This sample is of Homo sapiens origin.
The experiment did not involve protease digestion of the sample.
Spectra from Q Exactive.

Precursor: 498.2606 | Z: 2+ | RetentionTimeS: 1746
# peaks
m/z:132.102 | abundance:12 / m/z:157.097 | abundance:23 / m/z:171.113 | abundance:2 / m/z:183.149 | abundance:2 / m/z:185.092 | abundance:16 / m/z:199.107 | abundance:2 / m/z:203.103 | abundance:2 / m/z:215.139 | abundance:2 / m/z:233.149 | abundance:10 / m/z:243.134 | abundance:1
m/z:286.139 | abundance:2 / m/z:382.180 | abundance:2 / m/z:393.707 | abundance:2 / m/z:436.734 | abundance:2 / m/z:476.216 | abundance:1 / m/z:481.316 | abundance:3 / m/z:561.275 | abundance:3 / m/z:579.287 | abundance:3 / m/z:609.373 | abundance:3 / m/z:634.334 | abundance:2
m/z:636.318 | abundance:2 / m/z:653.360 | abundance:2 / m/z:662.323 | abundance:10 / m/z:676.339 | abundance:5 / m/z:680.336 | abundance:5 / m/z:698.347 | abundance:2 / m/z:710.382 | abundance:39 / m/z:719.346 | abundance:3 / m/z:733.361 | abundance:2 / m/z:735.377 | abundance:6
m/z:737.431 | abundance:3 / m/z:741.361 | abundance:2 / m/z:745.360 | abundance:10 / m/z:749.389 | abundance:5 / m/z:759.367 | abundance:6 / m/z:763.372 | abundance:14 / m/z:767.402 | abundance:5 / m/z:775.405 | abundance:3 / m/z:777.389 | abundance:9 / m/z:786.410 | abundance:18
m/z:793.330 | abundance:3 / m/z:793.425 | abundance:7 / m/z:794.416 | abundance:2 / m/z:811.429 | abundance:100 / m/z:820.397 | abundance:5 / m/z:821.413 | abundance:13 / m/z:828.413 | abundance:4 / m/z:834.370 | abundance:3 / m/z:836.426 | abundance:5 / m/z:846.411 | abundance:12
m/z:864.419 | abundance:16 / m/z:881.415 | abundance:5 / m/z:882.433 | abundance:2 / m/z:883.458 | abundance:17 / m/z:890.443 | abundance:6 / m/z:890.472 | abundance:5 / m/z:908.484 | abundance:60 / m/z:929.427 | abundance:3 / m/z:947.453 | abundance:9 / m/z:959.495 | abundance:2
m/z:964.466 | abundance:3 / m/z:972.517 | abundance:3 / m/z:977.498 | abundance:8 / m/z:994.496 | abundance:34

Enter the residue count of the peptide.
Residue count: 9.

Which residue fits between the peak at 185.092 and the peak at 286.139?
The interval measures 101.047 and matches threonine (T), residue mass 101.048.

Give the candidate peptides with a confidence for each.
{"SPTGRYTTL": 0.99}

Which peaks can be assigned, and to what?
132.102 -> y1; 157.097 -> a2; 171.113 -> int PT-CO; 185.092 -> b2; 199.107 -> int PT; 203.103 -> int TT; 215.139 -> y2-H2O; 233.149 -> y2; 286.139 -> b3; 634.334 -> a6; 653.360 -> y5; 662.323 -> b6; 676.339 -> int PTGRYT; 710.382 -> y6; 735.377 -> a7; 745.360 -> b7-H2O; 763.372 -> b7; 793.425 -> y7-H2O; 811.429 -> y7; 836.426 -> a8; 846.411 -> b8-H2O; 864.419 -> b8; 890.472 -> y8-H2O; 908.484 -> y8